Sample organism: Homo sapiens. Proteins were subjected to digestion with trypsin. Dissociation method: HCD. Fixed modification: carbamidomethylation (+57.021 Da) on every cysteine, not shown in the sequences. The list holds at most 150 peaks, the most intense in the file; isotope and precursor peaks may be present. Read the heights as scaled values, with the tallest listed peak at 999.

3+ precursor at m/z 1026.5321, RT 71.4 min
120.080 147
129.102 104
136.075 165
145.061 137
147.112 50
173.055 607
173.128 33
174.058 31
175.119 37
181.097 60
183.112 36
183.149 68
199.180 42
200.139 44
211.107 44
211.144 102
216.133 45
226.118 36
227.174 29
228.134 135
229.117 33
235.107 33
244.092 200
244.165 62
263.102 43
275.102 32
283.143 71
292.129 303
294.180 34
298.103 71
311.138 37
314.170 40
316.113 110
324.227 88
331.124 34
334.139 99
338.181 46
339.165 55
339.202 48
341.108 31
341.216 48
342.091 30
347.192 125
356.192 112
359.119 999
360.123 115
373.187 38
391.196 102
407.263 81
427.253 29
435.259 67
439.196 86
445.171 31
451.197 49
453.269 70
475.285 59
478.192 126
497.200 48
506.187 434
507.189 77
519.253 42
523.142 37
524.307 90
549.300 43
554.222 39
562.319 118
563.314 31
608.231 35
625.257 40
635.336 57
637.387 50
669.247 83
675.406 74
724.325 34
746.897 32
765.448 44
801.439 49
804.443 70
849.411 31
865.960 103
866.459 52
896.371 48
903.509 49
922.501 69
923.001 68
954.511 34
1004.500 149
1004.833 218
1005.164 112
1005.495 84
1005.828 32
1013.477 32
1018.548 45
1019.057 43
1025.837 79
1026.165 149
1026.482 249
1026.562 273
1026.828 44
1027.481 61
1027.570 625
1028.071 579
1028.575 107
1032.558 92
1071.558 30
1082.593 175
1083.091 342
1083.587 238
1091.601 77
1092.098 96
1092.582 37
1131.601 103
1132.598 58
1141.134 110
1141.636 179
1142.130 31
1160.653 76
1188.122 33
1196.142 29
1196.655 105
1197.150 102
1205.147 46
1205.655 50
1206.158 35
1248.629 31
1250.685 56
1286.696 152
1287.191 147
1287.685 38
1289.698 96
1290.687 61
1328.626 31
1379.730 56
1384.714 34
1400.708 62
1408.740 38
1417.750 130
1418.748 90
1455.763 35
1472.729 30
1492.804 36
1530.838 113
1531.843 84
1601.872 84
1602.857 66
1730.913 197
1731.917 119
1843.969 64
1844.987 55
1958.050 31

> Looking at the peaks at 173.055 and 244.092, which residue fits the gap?
The spacing comes out at 71.037. That corresponds to alanine (A), residue mass 71.037.

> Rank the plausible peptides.
[Carbamyl]-EADFYQVQPLIEALQEKEVELSKAEK (prob. 0.99)

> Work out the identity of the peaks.
immonium F at 120.080; y1-H2O at 129.102; immonium Y at 136.075; a1 at 145.061; y1 at 147.112; b1 at 173.055; b1 iso1 at 174.058; internal PL-CO at 183.149; internal LI-CO at 199.180; internal KA at 200.139; internal EV-H2O at 211.107; internal PL at 211.144; internal SK at 216.133; internal QP at 226.118; internal LI at 227.174; internal QV at 228.134; internal EV at 229.117; internal DF-CO at 235.107; b2 at 244.092; internal DF at 263.102; internal FY-CO at 283.143; internal YQ at 292.129; internal FY at 311.138; internal IEA at 314.170; internal PLI at 324.227; a3 at 331.124; internal ADF at 334.139; internal QPL at 339.202; b3-H2O at 341.108; y3 at 347.192; internal QVQ at 356.192; b3 at 359.119; b3 iso1 at 360.123; internal YQV at 391.196; internal LIEA at 427.253; internal FYQ at 439.196; internal PLIE at 453.269; y4 at 475.285; a4 at 478.192; internal ADFY at 497.200; b4 at 506.187; b4 iso1 at 507.189; internal YQVQ at 519.253; internal PLIEA at 524.307; internal DFYQ at 554.222; y5 at 562.319; internal PLIEAL at 637.387; b5 at 669.247; y6 at 675.406; y14(2+) at 801.439; y7 at 804.443; y15(2+) at 865.960; y15(2+) iso1 at 866.459; b7 at 896.371; y8 at 903.509; y16(2+) at 922.501; y16(2+) iso1 at 923.001; y9 at 1032.558; y19-H2O(2+) at 1082.593; y19-NH3(2+) at 1083.091; y19-NH3(2+) iso1 at 1083.587; y19(2+) at 1091.601; y19(2+) iso1 at 1092.098; y20(2+) at 1141.134; y20(2+) iso1 at 1141.636; y20(2+) iso2 at 1142.130; y10 at 1160.653; y21-NH3(2+) at 1196.655; y21-NH3(2+) iso1 at 1197.150; y22(2+) at 1286.696; y22(2+) iso1 at 1287.191; y22(2+) iso2 at 1287.685; y11 at 1289.698; y24-H2O(2+) at 1408.740; y12 at 1417.750; y12 iso1 at 1418.748; y13 at 1530.838; y13 iso1 at 1531.843; y14 at 1601.872; y15 at 1730.913; y15 iso1 at 1731.917

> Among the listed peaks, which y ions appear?
y1, y3, y4, y5, y6, y7, y8, y9, y10, y11, y12, y13, y14, y15, y16, y19, y20 and y22.

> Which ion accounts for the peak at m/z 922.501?
Identity of m/z 922.501: y16(2+) - the last 16 residues (IEALQEKEVELSKAEK), charge 2+.

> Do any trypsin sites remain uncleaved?
Yes; the enzyme missed 2, after K17 and K23.